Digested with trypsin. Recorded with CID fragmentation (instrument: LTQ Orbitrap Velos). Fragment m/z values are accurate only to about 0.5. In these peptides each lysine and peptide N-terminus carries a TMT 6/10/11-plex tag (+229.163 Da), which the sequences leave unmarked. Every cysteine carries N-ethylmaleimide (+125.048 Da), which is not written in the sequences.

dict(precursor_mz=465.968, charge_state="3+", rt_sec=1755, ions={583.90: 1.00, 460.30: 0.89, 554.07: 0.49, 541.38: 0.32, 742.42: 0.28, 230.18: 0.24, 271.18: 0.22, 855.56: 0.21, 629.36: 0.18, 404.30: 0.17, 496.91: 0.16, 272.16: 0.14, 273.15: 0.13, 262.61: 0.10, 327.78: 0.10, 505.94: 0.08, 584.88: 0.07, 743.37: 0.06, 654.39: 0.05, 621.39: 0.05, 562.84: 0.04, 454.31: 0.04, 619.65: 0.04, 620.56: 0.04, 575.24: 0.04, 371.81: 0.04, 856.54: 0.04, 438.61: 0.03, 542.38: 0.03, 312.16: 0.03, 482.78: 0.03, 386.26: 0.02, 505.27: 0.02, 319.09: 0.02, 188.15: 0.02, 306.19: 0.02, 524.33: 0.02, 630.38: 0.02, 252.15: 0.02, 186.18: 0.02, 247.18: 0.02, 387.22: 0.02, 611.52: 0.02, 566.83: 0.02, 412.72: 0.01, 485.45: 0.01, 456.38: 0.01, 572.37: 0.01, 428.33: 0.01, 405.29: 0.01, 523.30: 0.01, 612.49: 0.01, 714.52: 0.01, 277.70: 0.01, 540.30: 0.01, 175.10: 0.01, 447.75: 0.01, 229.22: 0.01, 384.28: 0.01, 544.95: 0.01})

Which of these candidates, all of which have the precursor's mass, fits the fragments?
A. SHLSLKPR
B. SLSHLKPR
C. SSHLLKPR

Answer: C

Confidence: 99%
Ions assigned: b3++ at 271.18 | b4++ at 327.78 | y4++ at 371.81 | b2-H2O at 386.26 | b2 at 404.30 | b2 iso1 at 405.29 | precursor-H2O+++ at 460.30 | y6++ at 496.91 | b3 at 541.38 | b3 iso1 at 542.38 | b6-H2O++ at 554.07 | b6++ at 562.84 | y3 at 629.36 | y3 iso1 at 630.38 | b4 at 654.39 | y4 at 742.42 | y4 iso1 at 743.37 | y5 at 855.56 | y5 iso1 at 856.54